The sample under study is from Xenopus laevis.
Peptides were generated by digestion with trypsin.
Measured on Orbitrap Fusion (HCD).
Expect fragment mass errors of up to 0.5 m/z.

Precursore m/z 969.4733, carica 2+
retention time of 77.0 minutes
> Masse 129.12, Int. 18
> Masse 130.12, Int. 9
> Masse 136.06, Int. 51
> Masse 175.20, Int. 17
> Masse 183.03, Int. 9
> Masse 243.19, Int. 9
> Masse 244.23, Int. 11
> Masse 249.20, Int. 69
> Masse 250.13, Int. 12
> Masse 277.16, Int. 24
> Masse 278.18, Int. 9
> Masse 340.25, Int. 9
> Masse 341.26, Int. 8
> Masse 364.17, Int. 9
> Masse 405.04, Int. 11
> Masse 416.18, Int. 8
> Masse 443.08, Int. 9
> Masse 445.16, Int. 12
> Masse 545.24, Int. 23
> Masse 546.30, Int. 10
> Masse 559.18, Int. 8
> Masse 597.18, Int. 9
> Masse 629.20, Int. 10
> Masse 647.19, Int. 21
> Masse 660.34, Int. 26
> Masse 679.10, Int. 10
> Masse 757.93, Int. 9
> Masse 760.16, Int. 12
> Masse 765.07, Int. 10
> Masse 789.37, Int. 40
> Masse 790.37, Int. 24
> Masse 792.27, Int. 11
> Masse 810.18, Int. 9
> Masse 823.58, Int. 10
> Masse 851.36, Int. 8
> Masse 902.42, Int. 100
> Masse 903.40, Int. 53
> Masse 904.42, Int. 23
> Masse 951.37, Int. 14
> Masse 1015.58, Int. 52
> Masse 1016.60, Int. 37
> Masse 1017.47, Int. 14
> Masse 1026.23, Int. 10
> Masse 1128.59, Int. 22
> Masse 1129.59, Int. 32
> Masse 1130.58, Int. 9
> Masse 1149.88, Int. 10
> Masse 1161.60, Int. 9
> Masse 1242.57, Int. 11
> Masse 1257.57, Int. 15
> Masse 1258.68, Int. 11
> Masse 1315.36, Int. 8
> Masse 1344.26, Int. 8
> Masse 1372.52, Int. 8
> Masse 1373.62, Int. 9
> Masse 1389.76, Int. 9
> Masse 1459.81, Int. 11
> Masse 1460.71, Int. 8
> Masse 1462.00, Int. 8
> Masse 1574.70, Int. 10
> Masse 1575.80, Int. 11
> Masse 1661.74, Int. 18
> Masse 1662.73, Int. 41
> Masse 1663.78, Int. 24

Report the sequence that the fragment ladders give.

Neutral mass 1936.932 Da (precursor m/z 969.4733, 2+).

With water plus a proton (19.018) as the starting point, the y ladder from the C-terminus reads:
y1 175.20: +156.18 = R
y3 416.18: +240.98 = a gap (could be K/Q + L/I, in either order)
y4 545.24: +129.06 = E
y5 660.34: +115.10 = D
y6 789.37: +129.03 = E
y7 902.42: +113.05 = L/I
y8 1015.58: +113.16 = L/I
y9 1128.59: +113.01 = L/I
y10 1257.57: +128.98 = E
y11 1372.52: +114.95 = D
y12 1459.81: +87.29 = S
y13 1574.70: +114.89 = D
y14 1661.74: +87.04 = S
Taking the last y ion from MH+ leaves 276.20 = a gap (could be E + F, or E + M(+15.99), or L/I + Y, in either order)

b ions read from the N-terminal end; the starting point is a proton (1.007):
b2 277.16: +276.15 = a gap (could be E + F, or E + M(+15.99), or L/I + Y, in either order)
b3 364.17: +87.01 = S
b? 810.18: +446.01 = a gap (residues unknown)

The steps fix [gap 276.15]SDSDELLLEDE[gap 240.98]R, where a mass stands for residues that they leave open. Read L as L or I.

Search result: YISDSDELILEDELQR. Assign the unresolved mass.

276.15: YI, 276.147 by calculation
240.98: LQ, 241.143 by calculation
Peptide mass: 1936.927 Da (calculated).

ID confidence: confident, 99%
Annotation: 902.42 [y7] | 249.20 [a2] | 903.40 [y7 M+1] | 1015.58 [y8] | 789.37 [y6] | 1016.60 [y8 M+1] | 660.34 [y5] | 277.16 [b2] | 790.37 [y6 M+1] | 545.24 [y4] | 1128.59 [y9] | 1661.74 [y14] | 175.20 [y1] | 1257.57 [y10] | 1258.68 [y10 M+1] | 792.27 [b7-H2O] | 1575.80 [y13 M+1] | 1459.81 [y12] | 1574.70 [y13] | 546.30 [y4 M+1] | 810.18 [b7] | 364.17 [b3] | 1460.71 [y12 M+1] | 416.18 [y3] | 1372.52 [y11]